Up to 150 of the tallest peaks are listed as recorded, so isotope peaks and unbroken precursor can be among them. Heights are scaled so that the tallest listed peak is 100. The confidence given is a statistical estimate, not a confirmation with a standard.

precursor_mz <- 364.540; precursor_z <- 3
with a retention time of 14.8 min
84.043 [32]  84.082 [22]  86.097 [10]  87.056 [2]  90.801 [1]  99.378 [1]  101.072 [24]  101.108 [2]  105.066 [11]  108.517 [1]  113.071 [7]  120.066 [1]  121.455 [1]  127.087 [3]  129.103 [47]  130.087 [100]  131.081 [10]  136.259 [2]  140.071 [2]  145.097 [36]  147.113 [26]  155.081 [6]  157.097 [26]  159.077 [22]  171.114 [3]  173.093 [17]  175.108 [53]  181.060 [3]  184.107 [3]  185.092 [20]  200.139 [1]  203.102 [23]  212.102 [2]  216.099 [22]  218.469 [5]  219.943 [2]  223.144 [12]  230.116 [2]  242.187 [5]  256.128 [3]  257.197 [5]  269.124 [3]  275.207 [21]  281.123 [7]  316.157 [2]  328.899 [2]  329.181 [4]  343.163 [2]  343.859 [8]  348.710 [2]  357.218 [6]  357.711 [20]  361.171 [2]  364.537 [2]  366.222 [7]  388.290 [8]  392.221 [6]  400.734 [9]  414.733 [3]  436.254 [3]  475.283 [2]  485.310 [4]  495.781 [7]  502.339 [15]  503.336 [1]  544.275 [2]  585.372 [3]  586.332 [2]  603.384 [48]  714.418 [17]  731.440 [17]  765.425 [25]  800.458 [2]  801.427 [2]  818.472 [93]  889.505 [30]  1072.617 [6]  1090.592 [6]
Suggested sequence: TTASQTNIKK (prob. 0.99)
Share of listed intensity explained: 83%
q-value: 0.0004
Protein: U3 small nucleolar RNA-associated protein NOL7 (NOL7, Q9UMY1)
Protein positions: 123-132
Taxon: Homo sapiens
Measured neutral mass: 1090.598 Da
Order not shown by the fragments: none
Annotation: 84.043 -> immonium Q-NH3; 84.082 -> immonium K-NH3; 86.097 -> immonium L/I; 87.056 -> immonium N; 101.072 -> immonium Q; 101.108 -> immonium K; 129.103 -> y(1)-H2O; 130.087 -> y(1)-NH3; 131.081 -> int AS-CO; 145.097 -> int TA-CO; 147.113 -> y(1); 155.081 -> int TA-H2O; 159.077 -> int AS; 173.093 -> int TA; 175.108 -> a(2); 185.092 -> b(2)-H2O; 203.102 -> b(2); 216.099 -> int SQ; 242.187 -> int IK; 256.128 -> b(3)-H2O; 257.197 -> y(2)-H2O; 275.207 -> y(2); 329.181 -> int TNI; 343.163 -> b(4)-H2O; 357.218 -> y(6)-H2O++; 357.711 -> y(6)-NH3++; 361.171 -> b(4); 364.537 -> parent+++; 366.222 -> y(6)++; 388.290 -> y(3); 400.734 -> y(7)-H2O++; 436.254 -> y(8)-H2O++; 485.310 -> y(4)-NH3; 495.781 -> y(9)++; 502.339 -> y(4); 585.372 -> y(5)-H2O; 603.384 -> y(5); 714.418 -> y(6)-NH3; 731.440 -> y(6); 800.458 -> y(7)-H2O; 818.472 -> y(7); 889.505 -> y(8)

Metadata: The sample is from Homo sapiens. Note that the peptides were measured with no protease digestion. Recorded on orbitrap.